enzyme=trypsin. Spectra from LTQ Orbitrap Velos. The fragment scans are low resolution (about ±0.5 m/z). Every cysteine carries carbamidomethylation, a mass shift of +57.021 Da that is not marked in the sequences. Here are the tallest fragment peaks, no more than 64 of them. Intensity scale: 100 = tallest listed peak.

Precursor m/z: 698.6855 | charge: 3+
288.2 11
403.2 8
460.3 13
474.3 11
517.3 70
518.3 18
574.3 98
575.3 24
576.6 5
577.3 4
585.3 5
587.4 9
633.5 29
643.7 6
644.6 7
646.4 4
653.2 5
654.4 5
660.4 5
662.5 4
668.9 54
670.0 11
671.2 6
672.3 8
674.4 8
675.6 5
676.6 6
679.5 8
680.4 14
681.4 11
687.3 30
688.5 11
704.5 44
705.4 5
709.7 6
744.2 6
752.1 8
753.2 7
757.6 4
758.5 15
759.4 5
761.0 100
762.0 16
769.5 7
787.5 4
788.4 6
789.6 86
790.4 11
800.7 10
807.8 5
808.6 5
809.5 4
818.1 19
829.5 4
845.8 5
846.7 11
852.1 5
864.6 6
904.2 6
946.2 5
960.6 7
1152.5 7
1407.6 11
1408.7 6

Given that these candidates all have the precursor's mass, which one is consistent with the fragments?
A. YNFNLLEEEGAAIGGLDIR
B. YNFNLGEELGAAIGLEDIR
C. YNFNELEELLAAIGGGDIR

C, peptide YNFNELEELLAAIGGGDIR. Tally of matched b and y ions: 3 for A, 3 for B and 10 for C.

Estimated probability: 99%
Fragment annotation:
288.2 → y2+
403.2 → y3+
460.3 → y4+
517.3 → y5+
518.3 → y5+ M+1
574.3 → y6+
575.3 → y6+ M+1
633.5 → b10++
668.9 → b11++
687.3 → y7+
704.5 → b12++
752.1 → b13-H2O++
758.5 → y8+
759.4 → y8+ M+1
761.0 → b13++
789.6 → b14++
818.1 → b15++
829.5 → y9+
846.7 → b16++
904.2 → b17++
960.6 → b18++
1152.5 → b9+
1407.6 → b12+
1408.7 → b12+ M+1